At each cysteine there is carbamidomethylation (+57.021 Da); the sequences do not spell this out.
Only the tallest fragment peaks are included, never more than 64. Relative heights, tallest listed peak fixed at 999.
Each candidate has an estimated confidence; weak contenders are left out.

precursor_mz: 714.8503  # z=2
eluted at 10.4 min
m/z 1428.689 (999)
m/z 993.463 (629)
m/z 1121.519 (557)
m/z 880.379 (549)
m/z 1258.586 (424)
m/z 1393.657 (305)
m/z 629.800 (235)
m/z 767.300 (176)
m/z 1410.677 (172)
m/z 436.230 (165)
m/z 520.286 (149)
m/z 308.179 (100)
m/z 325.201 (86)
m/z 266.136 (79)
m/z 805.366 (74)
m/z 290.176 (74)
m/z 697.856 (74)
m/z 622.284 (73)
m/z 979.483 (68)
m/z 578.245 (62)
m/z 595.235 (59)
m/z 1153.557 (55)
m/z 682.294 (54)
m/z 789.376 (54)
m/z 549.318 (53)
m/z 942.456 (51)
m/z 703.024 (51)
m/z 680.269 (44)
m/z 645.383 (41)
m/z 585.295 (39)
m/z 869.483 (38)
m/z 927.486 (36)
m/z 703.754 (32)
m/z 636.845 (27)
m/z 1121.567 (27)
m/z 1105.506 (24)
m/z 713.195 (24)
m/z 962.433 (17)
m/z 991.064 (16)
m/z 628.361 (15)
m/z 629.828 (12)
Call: GLHQLISSCEER (confidence 0.99)
Modified residues: only the fixed ones | Calculated mass: 1427.6827 Da | Mass error: +2.3 ppm | Matched intensity: 68% | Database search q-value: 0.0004
Peak identities:
b4 436.230
b5 549.318
y10(2+) 629.800
b6-NH3 645.383
y5 680.269
y6 767.300
y7 880.379
b9-NH3 979.483
y8 993.463
y9 1121.519
y10 1258.586
prec 1428.689

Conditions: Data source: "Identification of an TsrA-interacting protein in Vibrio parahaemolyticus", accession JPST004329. Experimental condition: organism: Vibrio parahaemolyticus; strain: RIMD2210633. The protease here was trypsin.